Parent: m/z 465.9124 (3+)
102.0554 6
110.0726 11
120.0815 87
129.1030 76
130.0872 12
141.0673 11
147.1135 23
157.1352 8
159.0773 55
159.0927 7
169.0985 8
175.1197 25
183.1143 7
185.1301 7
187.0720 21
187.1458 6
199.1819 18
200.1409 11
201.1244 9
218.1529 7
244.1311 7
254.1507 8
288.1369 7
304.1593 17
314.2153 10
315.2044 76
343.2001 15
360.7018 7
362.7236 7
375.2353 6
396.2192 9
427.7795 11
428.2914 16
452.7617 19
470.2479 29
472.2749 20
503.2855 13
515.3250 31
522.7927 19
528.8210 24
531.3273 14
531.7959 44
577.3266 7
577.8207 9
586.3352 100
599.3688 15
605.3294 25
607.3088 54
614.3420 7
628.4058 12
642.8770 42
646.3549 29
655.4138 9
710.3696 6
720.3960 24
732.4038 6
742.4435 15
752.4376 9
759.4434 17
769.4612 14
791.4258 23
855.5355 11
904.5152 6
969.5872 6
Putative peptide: DAFGTLAIHGTHR (99%)
PTMs: none | Calculated monoisotopic mass: 1394.7055 Da | Precursor mass error: +7.1 ppm | Explained intensity: 40% | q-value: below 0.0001 | Protein match: L-methionine gamma-lyase (DEACI_1066, A0A8S0VW61) | Taxon: Acididesulfobacillus acetoxydans | Order not fixed by the main ion series: D1-A2, G10-H12
Labelled peaks: imm(F) (120.0815) | a2 (159.0773) | y5 (607.3088) | y10^2+ (531.7959) | y4 (470.2479) | y11^2+ (605.3294) | y1 (175.1197) | y6 (720.3960) | y7 (791.4258) | b2 (187.0720) | y8^2+ (452.7617) | y10-H2O^2+ (522.7927) | y5^2+ (304.1593) | internal GTLA (343.2001) | y9^2+ (503.2855) | imm(H) (110.0726) | y7^2+ (396.2192) | y6^2+ (360.7018) | y8 (904.5152)
Probable second peptide in the scan: AKDKVLNISIPAK [z=3] - y1 (147.1135) | b2 (200.1409) | y2 (218.1529) | y3 (315.2044) | y4 (428.2914) | y5 (515.3250) | y6 (628.4058) | b6 (655.4138) | b7 (769.4612) | y8 (855.5355)

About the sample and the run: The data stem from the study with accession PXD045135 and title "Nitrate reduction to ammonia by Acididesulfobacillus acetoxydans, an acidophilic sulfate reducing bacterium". The material is from Acididesulfobacillus acetoxydans. Experimental condition: strain: DSM 29876; material: cells; medium: anoxic basal medium with glycerol and yeast extract; time: mid-exponential phase; treatment: nitrate as electron acceptor (20 mM nitrate). Enzyme used for proteolysis: trypsin. Spectra were recorded on Orbitrap Exploris 480 using HCD fragmentation.